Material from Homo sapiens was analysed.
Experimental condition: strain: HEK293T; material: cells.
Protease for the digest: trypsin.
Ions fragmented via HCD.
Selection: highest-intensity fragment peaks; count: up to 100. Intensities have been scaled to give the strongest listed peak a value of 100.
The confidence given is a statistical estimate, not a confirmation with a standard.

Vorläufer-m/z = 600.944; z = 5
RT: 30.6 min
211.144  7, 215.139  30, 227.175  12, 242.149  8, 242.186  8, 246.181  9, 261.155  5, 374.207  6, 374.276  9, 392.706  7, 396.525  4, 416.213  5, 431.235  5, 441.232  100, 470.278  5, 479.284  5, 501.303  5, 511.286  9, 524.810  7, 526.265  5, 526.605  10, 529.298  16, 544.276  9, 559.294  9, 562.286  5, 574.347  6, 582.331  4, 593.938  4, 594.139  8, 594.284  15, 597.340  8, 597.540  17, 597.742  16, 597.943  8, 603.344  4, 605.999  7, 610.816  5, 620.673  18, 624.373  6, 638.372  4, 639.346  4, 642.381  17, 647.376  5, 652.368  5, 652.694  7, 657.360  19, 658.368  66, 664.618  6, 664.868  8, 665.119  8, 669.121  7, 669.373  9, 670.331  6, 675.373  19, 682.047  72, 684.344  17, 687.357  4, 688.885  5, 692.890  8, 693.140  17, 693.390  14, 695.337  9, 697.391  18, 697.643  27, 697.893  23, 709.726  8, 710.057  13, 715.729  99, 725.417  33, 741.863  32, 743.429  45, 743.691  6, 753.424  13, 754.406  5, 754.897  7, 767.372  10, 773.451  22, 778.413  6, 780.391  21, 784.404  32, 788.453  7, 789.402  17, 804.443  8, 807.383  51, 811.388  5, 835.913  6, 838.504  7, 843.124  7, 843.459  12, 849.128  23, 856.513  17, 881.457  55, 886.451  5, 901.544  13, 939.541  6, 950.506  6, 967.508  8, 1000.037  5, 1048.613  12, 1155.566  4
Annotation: b2 = 215.139, int IL = 227.175, int LK = 242.186, y2 = 246.181, y3 = 374.276, int KDAT = 416.213, b9-H2O++ = 470.278, b9++ = 479.284, y13+++ = 511.286, y9++ = 524.810, y10++ = 574.347, y15+++ = 582.331, precursor-H2O^5 = 597.340, precursor-NH3^5 = 597.540, precursor-NH3^5 isotope = 597.742, precursor-NH3^5 2nd isotope = 597.943, y5 = 603.344, y16+++ = 620.673, b6-H2O = 624.373, y11++ = 638.372, b6 = 642.381, y17+++ = 658.368, y18+++ = 682.047, y19+++ = 715.729, b7-H2O = 725.417, b7 = 743.429, y20+++ = 753.424, y7 = 773.451, b8-H2O = 838.504, y23+++ = 849.128, b8 = 856.513, y8 = 901.544, b9-H2O = 939.541, y9 = 1048.613
ID: TILKDATLTALDRGQQQVFKGLNDKVK
Match probability: 99%
Other contenders: -
PTMs: none | Elemental formula: C132H226N38O41 | Monoisotopic mass: 2999.6768 Da | Explained intensity: 44% | Backbone bonds with an ion: 18 of 26 | Source protein: Trifunctional enzyme subunit alpha, mitochondrial (HADHA, P40939) | Observed mass: 2999.684 Da | Residues the ladder does not order: T1-I2, L3-K4, D5-A6, R13-G14, G21-L22, N23-D24, V26-K27